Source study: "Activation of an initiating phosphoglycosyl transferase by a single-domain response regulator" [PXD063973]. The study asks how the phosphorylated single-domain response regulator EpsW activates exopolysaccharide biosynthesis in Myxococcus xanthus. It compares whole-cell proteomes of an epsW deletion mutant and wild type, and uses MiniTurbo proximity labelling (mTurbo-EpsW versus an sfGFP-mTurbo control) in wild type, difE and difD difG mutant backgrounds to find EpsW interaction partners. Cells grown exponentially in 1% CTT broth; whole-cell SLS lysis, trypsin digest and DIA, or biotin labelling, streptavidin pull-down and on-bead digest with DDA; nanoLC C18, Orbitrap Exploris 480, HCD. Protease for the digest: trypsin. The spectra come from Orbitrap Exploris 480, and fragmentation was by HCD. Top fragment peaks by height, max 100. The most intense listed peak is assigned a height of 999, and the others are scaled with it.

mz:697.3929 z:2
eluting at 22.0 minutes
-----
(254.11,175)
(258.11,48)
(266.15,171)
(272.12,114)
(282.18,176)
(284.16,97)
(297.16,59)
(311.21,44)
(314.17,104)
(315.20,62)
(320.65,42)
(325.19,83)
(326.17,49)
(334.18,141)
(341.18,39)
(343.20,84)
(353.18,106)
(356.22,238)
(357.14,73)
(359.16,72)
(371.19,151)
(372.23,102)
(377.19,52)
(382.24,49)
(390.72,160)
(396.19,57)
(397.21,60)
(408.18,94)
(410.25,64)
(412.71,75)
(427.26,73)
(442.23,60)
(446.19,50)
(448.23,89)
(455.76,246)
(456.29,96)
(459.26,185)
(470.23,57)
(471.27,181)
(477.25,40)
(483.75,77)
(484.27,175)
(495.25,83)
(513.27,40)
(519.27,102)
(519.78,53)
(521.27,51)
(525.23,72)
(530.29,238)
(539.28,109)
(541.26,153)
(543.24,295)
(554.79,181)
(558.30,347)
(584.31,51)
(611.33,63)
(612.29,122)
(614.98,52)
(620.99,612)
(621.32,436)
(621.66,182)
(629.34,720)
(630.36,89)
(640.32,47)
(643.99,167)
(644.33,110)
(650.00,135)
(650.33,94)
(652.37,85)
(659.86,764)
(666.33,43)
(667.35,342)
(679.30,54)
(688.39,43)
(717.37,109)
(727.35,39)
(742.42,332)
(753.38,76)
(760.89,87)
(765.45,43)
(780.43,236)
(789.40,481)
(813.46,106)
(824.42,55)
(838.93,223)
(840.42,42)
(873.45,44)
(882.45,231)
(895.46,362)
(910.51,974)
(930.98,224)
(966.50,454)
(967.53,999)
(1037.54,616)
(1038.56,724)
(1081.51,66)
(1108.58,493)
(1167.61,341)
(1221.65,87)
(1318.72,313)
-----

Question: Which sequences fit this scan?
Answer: LLEAGPALASPQAR
Confidence in the match: 99%

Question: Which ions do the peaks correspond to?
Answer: 258.11: EAG internal; 282.18: PAL internal; 297.16: PQA internal; 314.17: LEA internal; 343.20: ALAS internal; 356.22: b(3); 371.19: LEAG internal; 427.26: b(4); 455.76: y(9)²⁺; 456.29: a(5); 471.27: y(4); 484.27: b(5); 519.78: y(11)²⁺; 558.30: y(5); 584.31: y(12)²⁺; 611.33: y(6)-H2O; 629.34: y(6); 652.37: b(7); 688.39: parent-H2O²⁺; 742.42: y(7); 765.45: b(8); 813.46: y(8); 910.51: y(9); 967.53: y(10); 1038.56: y(11); 1167.61: y(12)

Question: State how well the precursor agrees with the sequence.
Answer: Calculation gives m/z 697.3935, hence an error of -0.9 ppm.

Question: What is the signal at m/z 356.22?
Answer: The ion b(3) accounts for m/z 356.22: the first 3 residues (LLE), charge 1+.

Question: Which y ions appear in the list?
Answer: y4, y5, y6, y7, y8, y9, y10, y11 and y12.

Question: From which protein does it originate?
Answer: Bifunctional purine biosynthesis protein PurH (purH, Q1D898), residues 348 to 361.